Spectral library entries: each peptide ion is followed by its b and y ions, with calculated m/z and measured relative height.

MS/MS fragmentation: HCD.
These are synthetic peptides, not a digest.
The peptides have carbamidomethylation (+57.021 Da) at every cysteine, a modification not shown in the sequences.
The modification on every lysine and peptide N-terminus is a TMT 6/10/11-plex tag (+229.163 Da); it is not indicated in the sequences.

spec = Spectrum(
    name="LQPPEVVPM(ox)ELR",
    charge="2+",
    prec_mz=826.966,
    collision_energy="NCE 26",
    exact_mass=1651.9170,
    masses=[175.119, 288.203, 343.254, 471.313, 591.813, 661.334, 794.461, 859.471, 893.529, 992.598, 1085.566, 1182.619, 1310.677, 1365.729],
    heights=[91, 151, 333, 1000, 91, 91, 455, 30, 61, 242, 61, 606, 121, 61],
    assignment=["y1", "y2", "b1", "b2", "y10++", "y5", "b5", "y7", "b6", "b7", "y9", "y10", "y11", "b10"]
)

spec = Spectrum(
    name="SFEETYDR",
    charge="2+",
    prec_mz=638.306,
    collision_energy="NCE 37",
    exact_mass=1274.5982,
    masses=[175.119, 290.146, 317.202, 453.209, 464.271, 554.257, 593.313, 683.299, 722.356, 812.342, 823.404, 959.411, 986.467, 1101.494],
    heights=[1000, 40, 160, 50, 120, 220, 300, 140, 390, 70, 290, 120, 70, 380],
    assignment=["y1", "y2", "b1", "y3", "b2", "y4", "b3", "y5", "b4", "y6", "b5", "y7", "b6", "b7"]
)

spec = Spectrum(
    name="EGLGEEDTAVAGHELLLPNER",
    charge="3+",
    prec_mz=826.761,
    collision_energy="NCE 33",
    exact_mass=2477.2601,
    masses=[175.119, 304.162, 359.213, 416.234, 418.204, 515.257, 529.318, 560.809, 586.340, 589.320, 624.838, 628.341, 674.373, 709.891, 715.382, 741.425, 748.365, 760.415, 812.886, 817.928, 844.425, 854.509, 869.428, 882.450, 925.970, 959.452, 975.482, 982.512, 983.552, 1060.500, 1120.611, 1131.537, 1152.581, 1177.632, 1230.605, 1248.670, 1301.642, 1347.738, 1358.664, 1418.775],
    heights=[220, 30, 120, 40, 30, 1000, 230, 470, 100, 180, 210, 530, 110, 50, 280, 480, 280, 140, 820, 30, 150, 600, 470, 10, 320, 310, 20, 120, 490, 140, 120, 350, 20, 300, 170, 270, 120, 60, 180, 20],
    assignment=["y1", "y2", "b1", "b2", "y3", "y4", "b3", "y9++", "b4", "y10++", "y11++", "y5", "y12++", "y13++", "b5", "y6", "b13++", "y14++", "b14++", "y15++", "b6", "y7", "b15++", "y16++", "b16++", "b7", "y18++", "b17++", "y8", "b8", "y9", "b9", "b20++", "y10", "b10", "y11", "b11", "y12", "b12", "y13"]
)

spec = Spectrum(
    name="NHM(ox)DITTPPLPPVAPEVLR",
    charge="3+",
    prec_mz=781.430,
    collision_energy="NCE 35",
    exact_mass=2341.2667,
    masses=[175.119, 241.140, 288.203, 307.187, 314.657, 344.213, 372.171, 387.271, 428.713, 440.766, 479.237, 481.272, 489.293, 529.761, 613.367, 628.307, 642.887, 684.404, 743.334, 783.472, 856.418, 880.525, 957.466, 977.578, 1058.514, 1090.662, 1187.715, 1284.767, 1365.703],
    heights=[92, 31, 15, 31, 62, 77, 461, 77, 108, 123, 15, 169, 492, 15, 231, 31, 185, 231, 185, 123, 108, 523, 77, 1000, 77, 92, 277, 200, 15],
    assignment=["y1", "b2++", "y2", "y5++", "b3++", "b1", "b4++", "y3", "b5++", "y8++", "b6++", "b2", "y9++", "b7++", "y5", "b3", "y12++", "y6", "b4", "y7", "b5", "y8", "b6", "y9", "b7", "y10", "y11", "y12", "b10"]
)

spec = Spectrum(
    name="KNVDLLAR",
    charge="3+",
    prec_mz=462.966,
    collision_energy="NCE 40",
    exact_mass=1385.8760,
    masses=[175.119, 246.156, 294.179, 294.218, 351.239, 400.773, 458.287, 472.324, 514.829, 571.371, 587.351, 686.420, 800.462, 915.566, 1028.651],
    heights=[490, 40, 10, 40, 90, 70, 1000, 340, 220, 60, 60, 50, 70, 40, 20],
    assignment=["y1", "y2", "y5++", "b1++", "b2++", "b3++", "b4++", "y4", "b5++", "b6++", "y5", "y6", "y7", "b4", "b5"]
)

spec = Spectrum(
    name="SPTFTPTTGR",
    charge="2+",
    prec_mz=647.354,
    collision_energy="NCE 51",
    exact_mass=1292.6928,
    masses=[175.119, 232.140, 317.202, 333.188, 414.255, 434.236, 515.303, 531.289, 632.336, 662.371, 763.419, 880.452, 977.505],
    heights=[980, 230, 1000, 140, 40, 70, 820, 420, 50, 350, 110, 50, 50],
    assignment=["y1", "y2", "b1", "y3", "b2", "y4", "b3", "y5", "y6", "b4", "b5", "y8", "y9"]
)

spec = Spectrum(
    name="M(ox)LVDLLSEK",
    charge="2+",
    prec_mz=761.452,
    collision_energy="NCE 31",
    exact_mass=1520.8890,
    masses=[376.276, 377.206, 592.350, 704.385, 705.434, 818.518, 933.545, 1032.614, 1145.698],
    heights=[1000, 333, 667, 333, 333, 1000, 667, 333, 333],
    assignment=["y1", "b1", "y3", "b4", "y4", "y5", "y6", "y7", "y8"]
)

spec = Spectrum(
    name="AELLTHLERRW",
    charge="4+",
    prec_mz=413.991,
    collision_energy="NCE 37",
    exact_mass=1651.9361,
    masses=[259.153, 299.500, 301.207, 361.198, 380.217, 430.250, 448.746, 499.270, 517.299, 543.334, 555.812, 612.354, 656.418],
    heights=[20, 40, 310, 30, 60, 1000, 140, 290, 30, 340, 110, 10, 40],
    assignment=["y3++", "y6+++", "b1", "y2", "y5++", "b2", "y6++", "y7++", "y3", "b3", "y8++", "y9++", "b4"]
)

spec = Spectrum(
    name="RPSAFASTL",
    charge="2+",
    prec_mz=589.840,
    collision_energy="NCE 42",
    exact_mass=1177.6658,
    masses=[132.102, 233.150, 320.182, 321.200, 386.271, 394.734, 430.253, 473.769, 524.293, 570.356, 641.393, 788.462, 859.499, 946.531],
    heights=[450, 760, 40, 290, 480, 1000, 760, 670, 210, 60, 260, 480, 340, 240],
    assignment=["y1", "y2", "y3", "b4++", "b1", "b5++", "b6++", "b7++", "b8++", "b3", "b4", "b5", "b6", "b7"]
)

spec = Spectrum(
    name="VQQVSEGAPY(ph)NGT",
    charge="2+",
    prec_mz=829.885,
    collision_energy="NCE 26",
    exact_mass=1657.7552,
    masses=[457.297, 585.356, 631.212, 684.424, 702.249, 771.456, 900.499, 957.520, 1028.557, 1368.640],
    heights=[30, 40, 680, 120, 30, 60, 130, 140, 1000, 30],
    assignment=["b2", "b3", "y5", "b4", "y6", "b5", "b6", "b7", "b8", "b10"]
)

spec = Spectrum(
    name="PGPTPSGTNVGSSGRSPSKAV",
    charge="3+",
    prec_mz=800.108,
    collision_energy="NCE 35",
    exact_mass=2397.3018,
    masses=[327.223, 365.737, 384.244, 546.381, 559.330, 582.345, 631.357, 633.413, 680.891, 730.466, 737.912, 766.430, 788.436, 791.413, 816.947, 817.498, 823.451, 834.929, 860.463, 908.989, 924.499, 959.513, 1008.040, 1036.550, 1038.542, 1137.610, 1194.632, 1261.706, 1360.775],
    heights=[76, 89, 747, 139, 89, 912, 101, 63, 139, 747, 127, 152, 101, 583, 165, 557, 165, 240, 63, 1000, 203, 101, 759, 557, 304, 165, 63, 177, 76],
    assignment=["b1", "y5++", "b2", "y3", "y9++", "b4", "y11++", "y4", "y12++", "y5", "y13++", "b6", "y14++", "b15++", "y15++", "y6", "b7", "b16++", "y16++", "y17++", "b8", "y18++", "y19++", "y20++", "b9", "b10", "b11", "y11", "y12"]
)